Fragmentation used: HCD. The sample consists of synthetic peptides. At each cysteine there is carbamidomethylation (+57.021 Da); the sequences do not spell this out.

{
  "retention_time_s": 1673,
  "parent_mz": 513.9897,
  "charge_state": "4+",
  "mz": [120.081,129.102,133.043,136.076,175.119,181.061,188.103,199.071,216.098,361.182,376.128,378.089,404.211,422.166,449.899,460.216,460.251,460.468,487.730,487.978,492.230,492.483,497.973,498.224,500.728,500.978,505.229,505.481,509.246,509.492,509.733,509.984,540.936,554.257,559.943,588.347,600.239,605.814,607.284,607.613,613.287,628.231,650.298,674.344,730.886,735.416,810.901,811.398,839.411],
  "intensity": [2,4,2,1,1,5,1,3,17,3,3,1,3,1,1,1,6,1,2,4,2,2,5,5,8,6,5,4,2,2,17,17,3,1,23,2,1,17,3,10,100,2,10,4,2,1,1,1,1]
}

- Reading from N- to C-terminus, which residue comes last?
  R, that is, arginine.

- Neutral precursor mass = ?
  Subtract 1.00728 from the m/z and multiply the result by 4: 2051.930 Da.

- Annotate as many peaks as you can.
  175.119: y1 +R, 361.182: y3 +GE, 460.251: y4 +V, 588.347: y5 +K, 735.416: y6 +F, 605.814: y11^2, 404.211: y11^3, 674.344: y12^2 +H, 449.899: y12^3, 730.886: y13^2 +L, 810.901: y14^2 +C, 540.936: y14^3, 839.411: y15^2 +G, 559.943: y15^3, 613.287: y16^3 +C, 460.216: y16^4, 492.230: y17^4 +Q, 216.098: b2 +SQ, 376.128: b3 +C, 422.166: b7^2, 199.071: b2-NH3, 188.103: a2, 509.492: precursor-H2O^4, 509.733: precursor-NH3^4, 378.089: int(CGC), 120.081: immonium F, 133.043: immonium C(cam), 136.076: immonium Y, 460.468: y16^4 iso1, 492.483: y17^4 iso1, 509.984: precursor-NH3^4 iso1, 811.398: y14^2 iso1

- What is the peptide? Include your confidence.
  1. SQCGCLHPAGSYFKVGER (99%)